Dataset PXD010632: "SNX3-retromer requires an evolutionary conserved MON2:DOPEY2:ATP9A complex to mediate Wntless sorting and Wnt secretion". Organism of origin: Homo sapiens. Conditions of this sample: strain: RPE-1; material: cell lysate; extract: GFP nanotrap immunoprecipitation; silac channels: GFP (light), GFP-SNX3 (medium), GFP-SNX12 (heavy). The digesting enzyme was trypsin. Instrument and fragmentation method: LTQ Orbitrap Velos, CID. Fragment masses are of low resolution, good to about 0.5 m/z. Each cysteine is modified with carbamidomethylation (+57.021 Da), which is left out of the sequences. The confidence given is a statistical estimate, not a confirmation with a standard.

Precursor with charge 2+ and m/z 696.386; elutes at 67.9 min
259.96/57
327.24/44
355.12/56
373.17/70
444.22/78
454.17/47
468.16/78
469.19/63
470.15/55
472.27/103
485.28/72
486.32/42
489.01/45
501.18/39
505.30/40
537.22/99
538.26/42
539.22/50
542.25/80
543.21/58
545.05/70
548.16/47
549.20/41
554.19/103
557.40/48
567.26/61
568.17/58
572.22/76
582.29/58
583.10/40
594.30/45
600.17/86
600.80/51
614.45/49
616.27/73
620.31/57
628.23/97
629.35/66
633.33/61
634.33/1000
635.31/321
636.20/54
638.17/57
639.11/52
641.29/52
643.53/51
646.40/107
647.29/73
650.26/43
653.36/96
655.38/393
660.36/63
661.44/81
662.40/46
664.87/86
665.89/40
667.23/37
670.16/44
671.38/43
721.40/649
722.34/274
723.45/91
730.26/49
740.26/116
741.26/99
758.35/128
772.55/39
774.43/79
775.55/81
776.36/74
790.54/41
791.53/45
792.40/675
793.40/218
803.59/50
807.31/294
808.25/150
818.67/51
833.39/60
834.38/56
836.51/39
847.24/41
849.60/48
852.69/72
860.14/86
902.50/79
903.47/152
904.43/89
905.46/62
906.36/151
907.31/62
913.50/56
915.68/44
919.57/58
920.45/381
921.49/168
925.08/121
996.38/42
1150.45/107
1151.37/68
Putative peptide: VSDGLQASPPATLK(+8) (high, 90%)
PTMs: a heavy SILAC label on K14 | Monoisotopic mass: 1390.7547 Da | Protein: Chondroitin sulfate proteoglycan 4 (CSPG4, Q6UVK1) | Protein's organism: Homo sapiens | Neutral mass: 1390.757 Da
Explained peaks: 444.22 -> a5; 454.17 -> b5-18; 472.27 -> b5; 537.22 -> y5; 538.26 -> y5 13C; 572.22 -> a6; 582.29 -> b6-18; 600.17 -> b6; 634.33 -> y6; 635.31 -> y6 13C; 653.36 -> b7-18; 721.40 -> y7; 722.34 -> y7 13C; 740.26 -> b8-18; 758.35 -> b8; 774.43 -> y8-18; 792.40 -> y8; 793.40 -> y8 13C; 902.50 -> y9-18; 903.47 -> y9-17; 904.43 -> y9-17 13C; 920.45 -> y9; 921.49 -> y9 13C